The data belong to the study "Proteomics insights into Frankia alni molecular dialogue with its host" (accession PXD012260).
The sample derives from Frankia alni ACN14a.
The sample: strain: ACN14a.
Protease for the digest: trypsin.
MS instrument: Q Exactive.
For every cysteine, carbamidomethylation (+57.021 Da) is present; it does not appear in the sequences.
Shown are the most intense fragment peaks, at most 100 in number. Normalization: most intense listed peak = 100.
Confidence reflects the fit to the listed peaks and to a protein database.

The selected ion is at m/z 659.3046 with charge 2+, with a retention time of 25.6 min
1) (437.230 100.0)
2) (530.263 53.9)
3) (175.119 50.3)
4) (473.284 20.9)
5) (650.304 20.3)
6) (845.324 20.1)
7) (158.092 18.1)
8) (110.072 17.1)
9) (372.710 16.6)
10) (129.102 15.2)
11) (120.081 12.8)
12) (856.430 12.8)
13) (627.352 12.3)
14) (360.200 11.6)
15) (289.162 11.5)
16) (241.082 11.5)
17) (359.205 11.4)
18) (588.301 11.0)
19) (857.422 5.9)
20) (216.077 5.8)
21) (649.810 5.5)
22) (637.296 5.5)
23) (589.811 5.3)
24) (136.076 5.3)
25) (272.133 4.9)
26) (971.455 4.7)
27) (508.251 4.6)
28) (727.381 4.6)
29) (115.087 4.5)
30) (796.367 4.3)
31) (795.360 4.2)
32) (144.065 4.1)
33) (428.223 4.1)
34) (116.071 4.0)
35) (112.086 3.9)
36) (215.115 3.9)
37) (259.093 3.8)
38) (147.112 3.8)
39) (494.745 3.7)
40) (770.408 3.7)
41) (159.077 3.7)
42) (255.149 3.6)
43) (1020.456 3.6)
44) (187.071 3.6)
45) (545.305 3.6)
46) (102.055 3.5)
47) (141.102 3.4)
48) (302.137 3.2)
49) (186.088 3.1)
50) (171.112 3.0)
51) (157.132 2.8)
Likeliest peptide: (+42.01)-TDADERDLAGGR (confidence 0.99)
PTMs: acetylation on the N-terminus
Chemical formula: C51H84N18O23
Calculated mass: 1316.5957 Da
Share of listed intensity explained: 72%
Bonds covered: 9 of 11
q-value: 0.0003
Taxon: Frankia alni
Order taken from the database: R6-D7
Labelled peaks: 102.06 = immonium E, 112.09 = immonium R-NH3, 116.07 = a1, 144.07 = b1, 158.09 = y1-NH3, 159.08 = internal DA-CO, 175.12 = y1, 186.09 = internal AGG, 187.07 = internal DA, 215.12 = y2-NH3, 241.08 = b2-H2O, 259.09 = b2, 272.13 = y3-NH3, 289.16 = y3, 302.14 = a3, 360.20 = y4, 372.71 = y7²⁺, 428.22 = y8-H2O²⁺, 437.23 = y8²⁺, 473.28 = y5, 494.75 = y9²⁺, 530.26 = y10²⁺, 650.30 = prec-H2O²⁺, 727.38 = y7-NH3, 845.32 = b7, 856.43 = y8-NH3, 971.46 = y9-NH3